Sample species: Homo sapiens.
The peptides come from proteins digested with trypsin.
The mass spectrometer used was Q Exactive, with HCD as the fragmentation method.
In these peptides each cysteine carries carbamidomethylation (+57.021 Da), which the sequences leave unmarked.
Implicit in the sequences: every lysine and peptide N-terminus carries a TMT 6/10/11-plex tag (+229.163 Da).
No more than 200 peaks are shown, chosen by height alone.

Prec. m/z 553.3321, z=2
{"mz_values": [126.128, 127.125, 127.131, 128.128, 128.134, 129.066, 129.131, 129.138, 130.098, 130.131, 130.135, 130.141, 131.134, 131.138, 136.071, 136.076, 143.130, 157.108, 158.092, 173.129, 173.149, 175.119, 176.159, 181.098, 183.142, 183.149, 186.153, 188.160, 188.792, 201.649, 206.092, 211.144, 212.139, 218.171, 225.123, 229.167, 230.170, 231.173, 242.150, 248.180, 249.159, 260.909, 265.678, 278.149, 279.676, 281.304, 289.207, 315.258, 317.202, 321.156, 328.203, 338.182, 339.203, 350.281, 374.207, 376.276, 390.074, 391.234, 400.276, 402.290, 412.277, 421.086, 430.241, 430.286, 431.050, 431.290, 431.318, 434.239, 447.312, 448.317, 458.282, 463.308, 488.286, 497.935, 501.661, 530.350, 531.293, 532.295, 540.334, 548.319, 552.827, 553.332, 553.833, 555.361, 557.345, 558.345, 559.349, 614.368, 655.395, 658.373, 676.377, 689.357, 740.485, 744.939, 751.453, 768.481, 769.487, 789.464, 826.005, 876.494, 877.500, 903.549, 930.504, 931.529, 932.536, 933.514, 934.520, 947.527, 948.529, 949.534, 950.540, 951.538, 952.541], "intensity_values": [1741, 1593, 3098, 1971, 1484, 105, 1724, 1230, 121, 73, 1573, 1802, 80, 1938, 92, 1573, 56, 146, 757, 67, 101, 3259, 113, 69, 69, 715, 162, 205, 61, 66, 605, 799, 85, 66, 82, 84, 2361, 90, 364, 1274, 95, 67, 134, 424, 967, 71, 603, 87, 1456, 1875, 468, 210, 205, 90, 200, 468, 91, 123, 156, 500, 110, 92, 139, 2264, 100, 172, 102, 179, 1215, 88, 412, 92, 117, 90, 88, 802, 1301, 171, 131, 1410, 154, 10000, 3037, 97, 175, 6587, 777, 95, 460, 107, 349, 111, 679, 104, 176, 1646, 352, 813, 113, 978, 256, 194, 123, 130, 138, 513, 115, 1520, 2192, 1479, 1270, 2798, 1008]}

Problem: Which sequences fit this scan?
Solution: SLQPLYR
Probability: 0.99

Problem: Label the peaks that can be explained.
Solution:
ion	m/z
reporter ion	126.128
reporter ion	127.125
reporter ion	127.131
reporter ion	128.128
reporter ion	128.134
reporter ion	129.131
reporter ion	129.138
reporter ion	130.131
reporter ion	130.135
reporter ion	130.141
reporter ion	131.134
reporter ion	131.138
immonium Y	136.076
y1-H2O	157.108
y1-NH3	158.092
y1	175.119
internal-PL-CO	183.149
internal-PL	211.144
tag ion	230.170
tag ion isotope	231.173
internal-LQ	242.150
a1	289.207
b1	317.202
y2-NH3	321.156
y2	338.182
internal-LQP	339.203
internal-PLY	374.207
a2	402.290
b2-H2O	412.277
b2	430.286
b2 isotope	431.290
y3-NH3	434.239
a3	530.350
y4-NH3	531.293
y4-NH3 isotope	532.295
b3-H2O	540.334
y4	548.319
p^2	553.332
p^2 isotope	553.833
b3	558.345
b3 isotope	559.349
b4	655.395
y5	676.377
a5	740.485
b5-NH3	751.453
b5	768.481
b5 isotope	769.487
y6	789.464

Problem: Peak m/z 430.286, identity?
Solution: m/z 430.286 represents b2, namely the first 2 residues (SL), charge 1+.

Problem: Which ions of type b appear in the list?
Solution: b1, b2, b3, b4 and b5.

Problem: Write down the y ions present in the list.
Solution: y1, y2, y4, y5 and y6.

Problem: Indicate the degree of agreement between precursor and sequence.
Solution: That is an error of +0.2 ppm, since the calculated m/z is 553.3320.